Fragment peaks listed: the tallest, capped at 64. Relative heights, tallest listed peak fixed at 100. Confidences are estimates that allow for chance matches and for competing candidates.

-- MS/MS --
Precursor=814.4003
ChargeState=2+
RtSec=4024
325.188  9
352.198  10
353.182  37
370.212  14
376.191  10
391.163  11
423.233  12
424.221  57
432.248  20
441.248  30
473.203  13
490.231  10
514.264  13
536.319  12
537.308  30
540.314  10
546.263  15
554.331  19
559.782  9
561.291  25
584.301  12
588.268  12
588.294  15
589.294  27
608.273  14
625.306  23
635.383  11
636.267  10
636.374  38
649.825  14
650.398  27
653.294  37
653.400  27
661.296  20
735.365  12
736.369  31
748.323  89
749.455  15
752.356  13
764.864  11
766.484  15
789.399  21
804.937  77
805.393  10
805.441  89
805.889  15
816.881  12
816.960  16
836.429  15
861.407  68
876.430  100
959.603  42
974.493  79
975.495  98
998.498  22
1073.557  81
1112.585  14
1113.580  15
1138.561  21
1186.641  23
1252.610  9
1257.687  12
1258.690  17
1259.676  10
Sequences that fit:
1) VFENYVSDIEIDGK 99%
Modifications: none | Mass error: +5.1 ppm | Matched intensity: 25% | Backbone bonds with an ion: 8 of 13 | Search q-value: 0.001 | Observed mass: 1626.786 Da
Peak labels:
y4	432.248
y5	561.291
y7	789.399
y8	876.430
y9	975.495
y10	1138.561
y11	1252.610
y13²⁺	764.864
b3	376.191
b4	490.231
b5	653.294
b6	752.356
b4-NH3	473.203
b5-NH3	636.267
precursor-H2O²⁺	805.393
precursor-NH3²⁺	805.889
int FEN	391.163

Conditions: Sample: Adineta vaga. Recorded for this sample: material: whole animal soluble protein extract. Digestion: trypsin. The data come from timsTOF Pro.